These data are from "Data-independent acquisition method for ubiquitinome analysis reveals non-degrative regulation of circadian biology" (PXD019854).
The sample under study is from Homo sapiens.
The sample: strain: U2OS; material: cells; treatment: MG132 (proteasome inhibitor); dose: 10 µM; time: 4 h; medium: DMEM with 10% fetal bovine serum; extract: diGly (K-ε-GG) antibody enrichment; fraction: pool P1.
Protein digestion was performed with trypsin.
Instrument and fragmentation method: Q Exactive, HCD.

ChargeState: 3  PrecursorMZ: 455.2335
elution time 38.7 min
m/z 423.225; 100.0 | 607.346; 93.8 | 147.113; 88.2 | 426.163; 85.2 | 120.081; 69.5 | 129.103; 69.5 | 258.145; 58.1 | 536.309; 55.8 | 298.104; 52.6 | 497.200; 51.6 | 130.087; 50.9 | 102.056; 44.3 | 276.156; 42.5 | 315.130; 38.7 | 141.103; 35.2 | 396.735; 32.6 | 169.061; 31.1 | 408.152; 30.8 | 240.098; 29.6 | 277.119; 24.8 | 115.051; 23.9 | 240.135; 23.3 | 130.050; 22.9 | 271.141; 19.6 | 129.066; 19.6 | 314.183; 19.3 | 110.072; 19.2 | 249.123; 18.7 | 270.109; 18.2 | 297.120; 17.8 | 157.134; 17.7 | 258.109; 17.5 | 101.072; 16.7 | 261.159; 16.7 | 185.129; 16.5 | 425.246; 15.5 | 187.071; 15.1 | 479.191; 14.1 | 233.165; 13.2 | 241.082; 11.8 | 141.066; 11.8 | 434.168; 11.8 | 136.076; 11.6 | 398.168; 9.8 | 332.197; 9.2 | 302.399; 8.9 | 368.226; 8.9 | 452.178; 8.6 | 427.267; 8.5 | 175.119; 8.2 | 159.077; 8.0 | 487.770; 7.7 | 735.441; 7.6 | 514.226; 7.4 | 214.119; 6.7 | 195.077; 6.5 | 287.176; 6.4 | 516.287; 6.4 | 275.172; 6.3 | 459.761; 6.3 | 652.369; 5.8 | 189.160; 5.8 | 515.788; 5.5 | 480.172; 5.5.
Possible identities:
* EGEQAK(+114.04)AIFEK (prob. 0.90)
* EGEQAK(+114.04)ALFEK (prob. 0.05)
PTMs: a diglycine remnant of ubiquitin on K6
Elemental formula: C59H94N16O21
Monoisotopic mass: 1362.6779 Da
Explained intensity: 74%
Backbone bonds with an ion: 7 of 10
Residues the ladder does not order: E1-G2, E3-A5
Marked peaks, assuming the first: 147.113 -> y1; 276.156 -> y2; 423.225 -> y3; 536.309 -> y4; 607.346 -> y5; 425.246 -> y6^2; 187.071 -> b2; 129.103 -> y1-H2O; 130.087 -> y1-NH3; 258.145 -> y2-H2O; 515.788 -> y8-H2O^2; 169.061 -> b2-H2O; 298.104 -> b3-H2O; 426.163 -> b4-H2O; 497.200 -> b5-H2O; 102.056 -> a1; 159.077 -> a2; 157.134 -> internal-AI-CO; 185.129 -> internal-AI; 233.165 -> internal-IF-CO; 240.098 -> internal-EQ-H2O; 249.123 -> internal-FE-CO; 258.109 -> internal-EQ; 261.159 -> internal-IF; 277.119 -> internal-FE; 297.120 -> internal-GEQ-H2O; 314.183 -> internal-AK(+114.04); 315.130 -> internal-GEQ; 332.197 -> internal-AIF; 427.267 -> internal-K(+114.04)AI; 101.072 -> Imm-Q; 120.081 -> Imm-F; 516.287 -> y8-H2O^2 13C